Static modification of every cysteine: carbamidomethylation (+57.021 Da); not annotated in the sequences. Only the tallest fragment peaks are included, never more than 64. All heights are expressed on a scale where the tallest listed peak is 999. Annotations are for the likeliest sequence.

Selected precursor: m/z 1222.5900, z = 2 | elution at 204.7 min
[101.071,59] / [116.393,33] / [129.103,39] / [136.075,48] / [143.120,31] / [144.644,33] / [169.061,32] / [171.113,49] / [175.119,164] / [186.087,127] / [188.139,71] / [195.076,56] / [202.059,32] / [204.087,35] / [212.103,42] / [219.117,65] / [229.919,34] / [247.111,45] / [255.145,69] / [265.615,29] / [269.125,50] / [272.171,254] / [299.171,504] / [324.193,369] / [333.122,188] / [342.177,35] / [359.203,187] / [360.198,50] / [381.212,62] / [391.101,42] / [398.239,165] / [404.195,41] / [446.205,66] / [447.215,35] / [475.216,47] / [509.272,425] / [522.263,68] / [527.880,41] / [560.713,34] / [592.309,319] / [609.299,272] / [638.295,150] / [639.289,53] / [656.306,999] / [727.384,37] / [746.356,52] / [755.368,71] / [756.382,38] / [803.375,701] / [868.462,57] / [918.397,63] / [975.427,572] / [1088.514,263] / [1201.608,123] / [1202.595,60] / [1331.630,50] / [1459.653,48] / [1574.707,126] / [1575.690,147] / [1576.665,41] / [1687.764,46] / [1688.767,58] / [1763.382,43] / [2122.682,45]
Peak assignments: 175.12 (y1 +R), 272.17 (y2 +P), 359.20 (y3 +S), 522.26 (y4 +Y), 609.30 (y5 +S), 746.36 (y6 +H), 803.38 (y7 +G), 918.40 (y8 +D), 975.43 (y9 +G), 1088.51 (y10 +L), 1201.61 (y11 +L), 1459.65 (y13 +EE), 1574.71 (y14 +D), 1687.76 (y15 +I), 398.24 (b4), 255.15 (y2-NH3), 342.18 (y3-NH3), 324.19 (b3-NH3), 381.21 (b4-NH3), 509.27 (b5-H2O), 101.07 (a1), 171.11 (internal LG), 136.08 (imm(Y)), 1688.77 (y15 iso1)
Peptide candidates:
#1 QVLGQ(+0.98)MVIDEELLGDGHSYSPR (confidence 75%)
#2 Q(+0.98)VLGQMVIDEELLGDGHSYSPR (confidence 15%)
#3 QVLGQMVIDEELLGDGHSYSPR via the M+1 peak (confidence 5%)
Protein's organism: Homo sapiens

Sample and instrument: Material from Homo sapiens was analysed. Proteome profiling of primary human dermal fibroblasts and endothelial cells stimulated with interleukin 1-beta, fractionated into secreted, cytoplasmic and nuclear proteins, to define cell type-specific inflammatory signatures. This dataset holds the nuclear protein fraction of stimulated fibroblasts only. Conditions of this sample: material: fibroblast cells; treatment: interleukin 1-beta; extract: nuclear protein fraction; method: data-dependent LC-MS/MS, Q Exactive, label-free. The sample was digested using trypsin. Fragmentation by HCD.